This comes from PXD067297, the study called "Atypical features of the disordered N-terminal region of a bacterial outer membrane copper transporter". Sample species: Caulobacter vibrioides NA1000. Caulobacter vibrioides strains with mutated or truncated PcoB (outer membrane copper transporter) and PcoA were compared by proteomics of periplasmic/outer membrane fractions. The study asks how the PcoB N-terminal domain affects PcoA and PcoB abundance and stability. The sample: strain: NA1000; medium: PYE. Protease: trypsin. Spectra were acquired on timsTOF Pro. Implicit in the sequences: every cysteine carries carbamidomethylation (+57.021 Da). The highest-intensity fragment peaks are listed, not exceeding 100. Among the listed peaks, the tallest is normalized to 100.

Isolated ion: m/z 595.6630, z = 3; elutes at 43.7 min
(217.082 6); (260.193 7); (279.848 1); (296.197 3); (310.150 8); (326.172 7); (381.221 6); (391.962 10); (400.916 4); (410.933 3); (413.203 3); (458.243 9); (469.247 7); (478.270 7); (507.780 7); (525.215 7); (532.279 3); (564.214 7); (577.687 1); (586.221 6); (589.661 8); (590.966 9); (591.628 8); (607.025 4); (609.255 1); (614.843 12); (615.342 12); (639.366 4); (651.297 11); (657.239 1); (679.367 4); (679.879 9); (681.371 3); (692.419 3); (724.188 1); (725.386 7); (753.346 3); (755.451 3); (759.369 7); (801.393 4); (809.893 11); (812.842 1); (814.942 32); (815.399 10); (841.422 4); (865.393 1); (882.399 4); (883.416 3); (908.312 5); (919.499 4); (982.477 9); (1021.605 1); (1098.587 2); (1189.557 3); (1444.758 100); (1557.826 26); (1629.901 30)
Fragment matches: int SE 217.082, y7++ 458.243, y8++ 507.780, parent-H2O+++ 589.661, y10++ 614.843, y10++ isotope 615.342, y5-NH3 639.366, y11++ 679.367, y6 755.451, y14++ 814.942, y12 1444.758, y13 1557.826
Proposed peptide: GVALSEITVCVLDRPR
ID confidence: very high, 99%
Modified residues: only the fixed ones
Error: +3.2 ppm
Share of listed intensity explained: 47%
Backbone bonds with an ion: 8 of 15
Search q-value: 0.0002